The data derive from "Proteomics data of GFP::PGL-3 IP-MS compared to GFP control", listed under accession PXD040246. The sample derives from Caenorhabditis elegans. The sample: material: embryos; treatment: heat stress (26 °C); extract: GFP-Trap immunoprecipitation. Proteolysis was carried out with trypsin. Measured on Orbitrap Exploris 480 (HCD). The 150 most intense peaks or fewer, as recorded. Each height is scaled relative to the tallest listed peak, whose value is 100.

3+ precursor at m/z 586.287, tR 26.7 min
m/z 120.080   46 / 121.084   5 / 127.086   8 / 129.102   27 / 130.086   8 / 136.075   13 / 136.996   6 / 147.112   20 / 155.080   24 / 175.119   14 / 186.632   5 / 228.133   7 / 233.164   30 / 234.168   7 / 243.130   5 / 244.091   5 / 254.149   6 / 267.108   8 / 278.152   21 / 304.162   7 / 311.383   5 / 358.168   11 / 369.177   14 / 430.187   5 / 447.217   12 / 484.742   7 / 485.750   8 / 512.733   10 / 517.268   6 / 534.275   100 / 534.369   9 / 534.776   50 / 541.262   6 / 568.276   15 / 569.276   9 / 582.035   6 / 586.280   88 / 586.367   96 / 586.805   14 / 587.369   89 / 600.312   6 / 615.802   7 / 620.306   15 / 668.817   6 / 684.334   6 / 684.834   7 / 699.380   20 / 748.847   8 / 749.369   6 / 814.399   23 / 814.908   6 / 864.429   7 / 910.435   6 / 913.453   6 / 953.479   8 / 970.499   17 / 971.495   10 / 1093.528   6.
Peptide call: FIEHHTQMIVQDMK [confident]
Theoretical neutral mass: 1755.8436 Da
Intensity explained: 24%
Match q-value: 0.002
Taxon: Caenorhabditis elegans
Neutral mass: 1755.839 Da
Residues the ladder does not order: F1-I2, T6-Q7, V10-D12
Annotation: F immonium = 120.080, a2 = 233.164, y1-H2O = 129.102, y2 = 278.152, y1 = 147.112, y5 = 620.306, b7++ = 447.217, b8++ = 512.733, y12++ = 748.847, y1-NH3 = 130.086, y11++ 13C = 684.834, a2 13C = 234.168, y10++ = 615.802, y7 = 864.429, y9 = 1093.528, y11++ = 684.334, F immonium 13C = 121.084